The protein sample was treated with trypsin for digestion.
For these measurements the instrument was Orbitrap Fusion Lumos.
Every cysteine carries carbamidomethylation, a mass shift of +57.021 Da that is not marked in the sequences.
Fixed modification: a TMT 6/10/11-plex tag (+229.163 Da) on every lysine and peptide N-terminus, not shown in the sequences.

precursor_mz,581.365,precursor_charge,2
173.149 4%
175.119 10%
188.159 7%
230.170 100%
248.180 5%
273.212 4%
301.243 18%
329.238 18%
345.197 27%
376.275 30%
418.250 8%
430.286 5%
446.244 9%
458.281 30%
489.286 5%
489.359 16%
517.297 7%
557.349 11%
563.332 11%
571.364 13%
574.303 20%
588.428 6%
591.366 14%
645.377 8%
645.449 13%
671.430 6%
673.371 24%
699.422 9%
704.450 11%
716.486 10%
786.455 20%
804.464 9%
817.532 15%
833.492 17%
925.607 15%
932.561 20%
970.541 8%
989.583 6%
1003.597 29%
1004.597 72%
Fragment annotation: 376.28 is y1, 489.36 is y2, 588.43 is y3, 645.45 is y4, 716.49 is y5, 817.53 is y6, 345.20 is b1, 446.24 is b2, 574.30 is b4, 673.37 is b5, 786.46 is b6, 418.25 is a2, 489.29 is a3, 645.38 is a5, 230.17 is tag ion
Candidate peptides:
1) DTAGVLK (high)
Chemical formula: C46[13C]8H94N10[15N]2O15
Share of listed intensity explained: 46%
Cleavages seen: 6 of 6
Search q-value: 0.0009
Measured neutral mass: 1160.715 Da
Order not shown by the fragments: none